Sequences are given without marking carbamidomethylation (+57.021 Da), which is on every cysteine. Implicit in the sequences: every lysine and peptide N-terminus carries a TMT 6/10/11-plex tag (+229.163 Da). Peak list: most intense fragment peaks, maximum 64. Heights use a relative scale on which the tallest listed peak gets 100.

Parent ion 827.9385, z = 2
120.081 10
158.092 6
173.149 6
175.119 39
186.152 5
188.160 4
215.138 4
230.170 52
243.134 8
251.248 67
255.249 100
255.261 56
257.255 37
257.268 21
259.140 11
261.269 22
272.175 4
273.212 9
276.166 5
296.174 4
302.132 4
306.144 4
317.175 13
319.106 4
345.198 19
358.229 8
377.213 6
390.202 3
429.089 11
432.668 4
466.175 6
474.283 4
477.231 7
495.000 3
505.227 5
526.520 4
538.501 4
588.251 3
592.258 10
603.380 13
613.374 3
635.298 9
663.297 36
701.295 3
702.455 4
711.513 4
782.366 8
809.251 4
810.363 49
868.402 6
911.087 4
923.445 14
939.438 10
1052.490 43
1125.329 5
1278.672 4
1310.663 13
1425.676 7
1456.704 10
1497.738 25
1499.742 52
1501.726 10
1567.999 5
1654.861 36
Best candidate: DCSAFIEILTTR - near certain
Mods: only the fixed ones; Chemical formula: C69[13C]4H120N17[15N]O23S; Calculated mass: 1653.8599 Da; Mass error: +1.5 ppm; Intensity explained: 42%; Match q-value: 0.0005; From protein: Annexin (A0A3Q2CCN7); Position in protein: 207-218; Species: Cyprinodon variegatus; Observed mass: 1653.862 Da
Annotation: 230.170 cleaved tag, 810.363 b5, 1052.490 b7, 175.119 y1, 663.297 b4, 1654.861 p, 345.198 b1, 923.445 b6, 1310.663 y11, 603.380 y5, 259.140 y2-NH3, 592.258 b3, 120.081 Imm-F, 635.298 a4, 782.366 a5, 477.231 a2, 158.092 y1-NH3, 466.175 internal CSAF, 377.213 y3, 505.227 b2, 276.166 y2, 1278.672 b9, 306.144 internal SAF, 319.106 internal CSA, 390.202 internal FIE

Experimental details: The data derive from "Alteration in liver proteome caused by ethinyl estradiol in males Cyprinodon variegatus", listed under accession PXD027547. Sample: Cyprinodon variegatus. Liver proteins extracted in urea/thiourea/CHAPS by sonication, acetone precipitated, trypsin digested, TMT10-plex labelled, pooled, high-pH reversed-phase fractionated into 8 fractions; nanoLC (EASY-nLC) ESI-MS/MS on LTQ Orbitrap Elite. Sample conditions: run type: fraction series; material: liver; sex: male; TMT mix: 5 ethinyl estradiol 100 ng/L pools and 5 solvent control (DMSO) pools; time: 7 days exposure. Peptides were generated by digestion with trypsin. Mass spectrometer used: LTQ Orbitrap Elite.